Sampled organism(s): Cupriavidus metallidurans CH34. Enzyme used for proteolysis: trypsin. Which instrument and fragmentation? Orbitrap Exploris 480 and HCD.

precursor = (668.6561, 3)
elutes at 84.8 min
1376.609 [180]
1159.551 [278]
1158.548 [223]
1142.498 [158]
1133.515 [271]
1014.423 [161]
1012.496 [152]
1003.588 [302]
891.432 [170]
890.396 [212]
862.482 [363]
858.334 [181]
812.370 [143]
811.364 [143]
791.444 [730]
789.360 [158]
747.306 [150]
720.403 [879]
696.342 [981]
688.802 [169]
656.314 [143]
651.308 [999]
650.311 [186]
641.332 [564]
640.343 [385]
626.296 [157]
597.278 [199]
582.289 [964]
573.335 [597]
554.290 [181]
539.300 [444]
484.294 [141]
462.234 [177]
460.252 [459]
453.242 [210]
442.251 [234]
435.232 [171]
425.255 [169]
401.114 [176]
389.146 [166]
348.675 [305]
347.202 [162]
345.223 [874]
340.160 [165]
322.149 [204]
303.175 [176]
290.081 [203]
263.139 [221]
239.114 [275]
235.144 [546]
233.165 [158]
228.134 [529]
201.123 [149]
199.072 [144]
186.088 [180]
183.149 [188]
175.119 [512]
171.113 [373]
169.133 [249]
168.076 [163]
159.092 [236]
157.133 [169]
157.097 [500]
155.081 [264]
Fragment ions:
- 175.119: y1 +R
- 345.223: y3 +GL
- 460.252: y4 +D
- 573.335: y5 +L
- 720.403: y6 +F
- 791.444: y7 +A
- 862.482: y8 +A
- 157.097: b2 +GV
- 656.314: b6
- 1014.423: b10
- 1142.498: b11 +Q
- 462.234: VQSF internal
Peptide: GVQSFHGEDGQAAFLDGLR
Reliability: 99%
Modifications: none
Calculated monoisotopic mass: 2002.9497 Da
Matched intensity: 28%
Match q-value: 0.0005
From protein: 2-ketoacid reductase (ycdW, Q1LS72)
Protein's organism: Cupriavidus metallidurans
Neutral mass: 2002.946 Da